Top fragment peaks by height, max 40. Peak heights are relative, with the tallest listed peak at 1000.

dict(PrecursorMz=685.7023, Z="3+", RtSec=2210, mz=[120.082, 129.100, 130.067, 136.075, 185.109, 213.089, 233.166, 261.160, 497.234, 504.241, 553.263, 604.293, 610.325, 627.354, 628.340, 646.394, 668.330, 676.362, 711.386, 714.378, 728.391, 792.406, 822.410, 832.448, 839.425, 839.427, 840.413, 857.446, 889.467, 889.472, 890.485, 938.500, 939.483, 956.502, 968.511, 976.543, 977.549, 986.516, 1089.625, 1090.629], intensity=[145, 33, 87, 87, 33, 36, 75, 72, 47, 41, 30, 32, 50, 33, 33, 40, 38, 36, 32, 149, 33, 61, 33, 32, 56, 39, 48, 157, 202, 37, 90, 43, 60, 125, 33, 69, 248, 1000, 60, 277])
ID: QTNGLITEVLPPGSVDSLSK (90%)
Elemental formula: C89H151N23O32
Error: -2.2 ppm
Intensity explained: 53%
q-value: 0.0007
Source protein: Serpin-ZX (E6C27_scaffold82G006250, A0A5A7VDL5)
Protein positions: 145-164
Taxon: Cucumis melo
Stretches of unproven order: Q1-I6, G13-K20
Marked peaks: 792.406 -> y8; 889.467 -> y9; 986.516 -> y10; 627.354 -> b6; 728.391 -> b7; 857.446 -> b8; 956.502 -> b9; 968.511 -> y10-H2O; 213.089 -> b2-NH3; 497.234 -> b5-NH3; 610.325 -> b6-NH3; 839.425 -> b8-H2O; 840.413 -> b8-NH3; 938.500 -> b9-H2O; 939.483 -> b9-NH3; 553.263 -> internal PPGSVD

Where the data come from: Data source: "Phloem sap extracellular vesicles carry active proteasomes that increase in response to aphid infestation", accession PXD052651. Sample source (organism): Cucumis melo var. momordica. The study characterises the proteome of extracellular vesicles isolated from melon phloem sap and asks how it changes in response to aphid infestation. Vesicle samples from aphid-infested and non-infested plants were analysed; each run holds two pooled samples, with two runs per condition. Conditions of this sample: material: phloem sap extracellular vesicles. Cleavage enzyme: trypsin. Instrument for these spectra: TripleTOF 5600.